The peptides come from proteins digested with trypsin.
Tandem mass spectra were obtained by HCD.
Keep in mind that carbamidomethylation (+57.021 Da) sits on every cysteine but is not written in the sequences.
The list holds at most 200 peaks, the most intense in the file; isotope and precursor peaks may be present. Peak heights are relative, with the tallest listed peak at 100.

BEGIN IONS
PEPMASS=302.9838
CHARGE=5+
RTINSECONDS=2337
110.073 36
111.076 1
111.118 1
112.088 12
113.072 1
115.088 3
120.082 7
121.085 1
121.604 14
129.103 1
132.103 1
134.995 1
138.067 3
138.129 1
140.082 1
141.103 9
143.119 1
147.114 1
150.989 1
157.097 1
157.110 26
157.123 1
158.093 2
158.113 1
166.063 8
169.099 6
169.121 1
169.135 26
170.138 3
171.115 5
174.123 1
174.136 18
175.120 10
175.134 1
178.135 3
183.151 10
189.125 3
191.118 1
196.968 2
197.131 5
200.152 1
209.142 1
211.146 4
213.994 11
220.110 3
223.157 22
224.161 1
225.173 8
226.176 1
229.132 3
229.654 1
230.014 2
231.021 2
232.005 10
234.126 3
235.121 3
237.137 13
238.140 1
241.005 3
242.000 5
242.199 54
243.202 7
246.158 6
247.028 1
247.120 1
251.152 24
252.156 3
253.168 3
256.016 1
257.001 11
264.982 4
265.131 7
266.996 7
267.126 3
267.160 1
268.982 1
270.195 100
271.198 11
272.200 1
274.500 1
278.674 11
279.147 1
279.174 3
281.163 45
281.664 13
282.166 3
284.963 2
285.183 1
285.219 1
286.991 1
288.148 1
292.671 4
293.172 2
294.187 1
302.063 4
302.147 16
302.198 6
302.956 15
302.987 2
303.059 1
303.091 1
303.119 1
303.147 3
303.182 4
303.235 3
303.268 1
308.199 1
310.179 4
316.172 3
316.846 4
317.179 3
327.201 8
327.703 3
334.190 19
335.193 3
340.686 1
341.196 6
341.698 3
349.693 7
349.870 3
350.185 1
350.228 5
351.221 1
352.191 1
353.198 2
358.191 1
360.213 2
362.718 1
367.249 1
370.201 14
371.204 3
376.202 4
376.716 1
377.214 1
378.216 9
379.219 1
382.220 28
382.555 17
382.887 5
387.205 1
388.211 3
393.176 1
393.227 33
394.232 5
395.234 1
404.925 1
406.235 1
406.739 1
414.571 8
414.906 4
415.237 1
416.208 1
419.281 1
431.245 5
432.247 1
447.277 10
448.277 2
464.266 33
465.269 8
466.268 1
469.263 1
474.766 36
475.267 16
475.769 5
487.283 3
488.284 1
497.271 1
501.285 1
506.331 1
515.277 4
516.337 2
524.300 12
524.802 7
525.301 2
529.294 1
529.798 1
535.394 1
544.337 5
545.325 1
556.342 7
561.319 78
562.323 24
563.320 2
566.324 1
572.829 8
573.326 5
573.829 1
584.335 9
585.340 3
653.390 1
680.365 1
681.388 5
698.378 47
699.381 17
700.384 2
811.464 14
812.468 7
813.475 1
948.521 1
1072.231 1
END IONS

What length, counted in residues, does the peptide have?
Residues: 13.

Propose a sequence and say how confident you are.
RLPPVHIHPAFAR
Certainty: 0.99
Other contenders: n/a

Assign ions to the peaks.
imm(H) 110.073; imm(H) 13C 111.076; imm(R-NH3) 112.088; imm(F) 120.082; imm(F) 13C 121.085; internal-PA-CO 141.103; y(1)-H2O 157.110; y(1)-NH3 158.093; y(1)-H2O 13C 158.113; internal-PA 169.099; internal-PV-CO 169.135; internal-PV-CO 13C 170.138; y(1) 175.120; internal-LP-CO 183.151; internal-PV 197.131; internal-VH-CO 209.142; internal-LP 211.146; internal-HI-CO 223.157; internal-HI-CO 13C 224.161; y(2)-NH3 229.132; internal-HP 235.121; internal-VH 237.137; internal-VH 13C 238.140; a(2) 242.199; a(2) 13C 243.202; y(2) 246.158; internal-HI 251.152; internal-HI 13C 252.156; b(2)-NH3 253.168; b(2) 270.195; b(2) 13C 271.198; b(2) 13C2 272.200; y(5)++ 281.163; y(5)++ 13C 281.664; y(5)++ 13C2 282.166; internal-LPP 308.199; y(8)+++ 316.846; y(8)+++ 13C 317.179; internal-PVH 334.190; internal-PVH 13C 335.193; y(6)++ 349.693; y(9)+++ 349.870; b(3) 367.249; y(3)-NH3 376.202; y(10)+++ 382.220; y(10)+++ 13C 382.555; y(10)+++ 13C2 382.887; internal-PAFA 387.205; internal-HIH 388.211; y(3) 393.227; y(3) 13C 394.232; y(3) 13C2 395.234; y(7)++ 406.235; y(7)++ 13C 406.739; y(11)+++ 414.571; y(11)+++ 13C 414.906; y(11)+++ 13C2 415.237; internal-PPVH 431.245; internal-PPVH 13C 432.247; b(4)-NH3 447.277; b(4)-NH3 13C 448.277; y(4) 464.266; y(4) 13C 465.269; y(4) 13C2 466.268; y(8)++ 474.766; y(8)++ 13C 475.267; y(8)++ 13C2 475.769; internal-VHIH 487.283; internal-VHIH 13C 488.284; y(9)++ 524.300; y(9)++ 13C 524.802; y(9)++ 13C2 525.301; y(5) 561.319; y(5) 13C 562.323; y(10)++ 572.829; y(10)++ 13C 573.326; y(10)++ 13C2 573.829; internal-PVHIH 584.335; internal-PVHIH 13C 585.340; internal-PPVHIH 681.388; y(6) 698.378; y(6) 13C 699.381; y(6) 13C2 700.384; y(7) 811.464; y(7) 13C 812.468; y(7) 13C2 813.475; y(8) 948.521

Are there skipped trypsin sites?
Cleavage did not occur after R1; the total is 1.